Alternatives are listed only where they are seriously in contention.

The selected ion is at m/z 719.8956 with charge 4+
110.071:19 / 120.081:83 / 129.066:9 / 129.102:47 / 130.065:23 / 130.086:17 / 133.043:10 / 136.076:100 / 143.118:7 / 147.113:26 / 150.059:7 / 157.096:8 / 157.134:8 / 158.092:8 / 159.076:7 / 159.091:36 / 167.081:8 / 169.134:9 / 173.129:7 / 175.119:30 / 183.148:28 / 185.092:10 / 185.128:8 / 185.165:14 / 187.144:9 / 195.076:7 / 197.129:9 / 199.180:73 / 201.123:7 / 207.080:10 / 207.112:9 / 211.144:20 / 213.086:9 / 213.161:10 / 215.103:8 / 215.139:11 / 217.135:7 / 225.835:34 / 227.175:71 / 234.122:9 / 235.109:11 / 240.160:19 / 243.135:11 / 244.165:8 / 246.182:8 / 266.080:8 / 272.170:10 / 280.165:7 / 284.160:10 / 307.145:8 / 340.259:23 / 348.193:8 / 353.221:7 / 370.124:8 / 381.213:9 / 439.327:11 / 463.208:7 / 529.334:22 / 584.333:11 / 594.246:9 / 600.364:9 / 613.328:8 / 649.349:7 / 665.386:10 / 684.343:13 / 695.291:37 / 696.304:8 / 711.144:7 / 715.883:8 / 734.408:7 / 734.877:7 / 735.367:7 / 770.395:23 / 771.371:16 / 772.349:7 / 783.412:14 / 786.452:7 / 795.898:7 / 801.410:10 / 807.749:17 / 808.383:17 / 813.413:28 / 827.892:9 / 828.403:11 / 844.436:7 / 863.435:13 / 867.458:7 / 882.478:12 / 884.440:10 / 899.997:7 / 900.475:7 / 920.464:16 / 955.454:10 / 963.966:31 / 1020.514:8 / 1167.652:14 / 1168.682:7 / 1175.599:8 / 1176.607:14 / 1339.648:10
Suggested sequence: LIIVPLSTLSNWAYEFDKWAPSVVK - confident
Formula: C139H210N30O36
Bond coverage: 14 of 24
Source protein: SWI/SNF-related matrix-associated actin-dependent regulator of chromatin subfamily A member 4 (SMARCA4, P51532)
Position in protein: 807-831
Measured neutral mass: 2875.553 Da
Termini: one end was not made by the enzyme
Annotation:
- y1, 147.113
- y2, 246.182
- y3²⁺, 173.129
- y5, 529.334
- y7, 786.452
- y12²⁺, 734.877
- y13²⁺, 770.395
- y14²⁺, 863.435
- y15²⁺, 920.464
- y16²⁺, 963.966
- y17²⁺, 1020.514
- y21³⁺, 813.413
- b2, 227.175
- b3, 340.259
- b4, 439.327
- y1-H2O, 129.102
- y1-NH3, 130.086
- y16-NH3²⁺, 955.454
- a2, 199.180
- PS-CO internal, 157.096
- PS-H2O internal, 167.081
- VP-CO internal, 169.134
- PL-CO internal, 183.148
- PS internal, 185.092
- IV-CO internal, 185.165
- TL-CO internal, 187.144
- VP internal, 197.129
- LS internal, 201.123
- AY-CO internal, 207.112
- PL internal, 211.144
- IV internal, 213.161
- TL internal, 215.139
- AY internal, 235.109
- PSV internal, 284.160
- imm F, 120.081
- imm Y, 136.076
- imm W, 159.091

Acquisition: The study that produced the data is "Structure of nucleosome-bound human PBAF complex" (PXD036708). Sample from Homo sapiens. The sample: strain: Expi293F; material: purified recombinant PBAF complex bound to acetylated nucleosome; treatment: DSS cross-linking with ADP-BeF3. The digesting enzyme was trypsin. The mass spectrometer used was Q Exactive, with HCD as the fragmentation method.